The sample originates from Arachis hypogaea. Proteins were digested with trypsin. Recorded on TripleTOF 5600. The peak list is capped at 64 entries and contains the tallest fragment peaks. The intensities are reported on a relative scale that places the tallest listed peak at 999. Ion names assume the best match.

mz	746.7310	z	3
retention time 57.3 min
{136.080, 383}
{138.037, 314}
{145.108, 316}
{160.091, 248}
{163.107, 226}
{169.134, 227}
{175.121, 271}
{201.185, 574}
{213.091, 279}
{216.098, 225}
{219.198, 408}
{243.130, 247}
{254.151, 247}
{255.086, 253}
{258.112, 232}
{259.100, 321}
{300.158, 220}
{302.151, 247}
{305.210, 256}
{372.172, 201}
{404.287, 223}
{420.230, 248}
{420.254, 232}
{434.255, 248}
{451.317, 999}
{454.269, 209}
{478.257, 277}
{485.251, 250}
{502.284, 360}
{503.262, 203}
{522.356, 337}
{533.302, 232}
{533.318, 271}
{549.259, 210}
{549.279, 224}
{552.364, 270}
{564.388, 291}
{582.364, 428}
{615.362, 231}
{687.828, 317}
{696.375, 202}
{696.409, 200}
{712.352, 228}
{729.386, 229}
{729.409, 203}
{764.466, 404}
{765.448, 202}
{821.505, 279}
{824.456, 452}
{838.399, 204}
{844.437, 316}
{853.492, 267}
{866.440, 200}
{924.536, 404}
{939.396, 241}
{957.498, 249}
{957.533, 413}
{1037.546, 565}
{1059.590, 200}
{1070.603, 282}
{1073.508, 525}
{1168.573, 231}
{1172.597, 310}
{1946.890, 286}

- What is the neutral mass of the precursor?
  2237.171 Da. Working: subtract the proton mass 1.00728 from the m/z, then multiply by 3.

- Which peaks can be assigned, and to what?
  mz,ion
175.121,y1+
502.284,y4+
615.362,y5+
729.409,y6+
844.437,y7+
957.533,y8+
1070.603,y9+
533.318,b2+
696.375,b3+
824.456,b4+
1037.546,b6+
485.251,y4-NH3+
243.130,y4-NH3++

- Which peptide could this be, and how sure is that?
    [+304.2054]-DLYQVNMILDNLPVMR, probability 0.99

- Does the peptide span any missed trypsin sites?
  No, none.

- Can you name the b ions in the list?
  b2, b3, b4 and b6.

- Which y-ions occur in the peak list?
  y1, y4, y5, y6, y7, y8 and y9.

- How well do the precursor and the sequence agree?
  The calculated m/z is 746.7358, so the error is -6.4 ppm.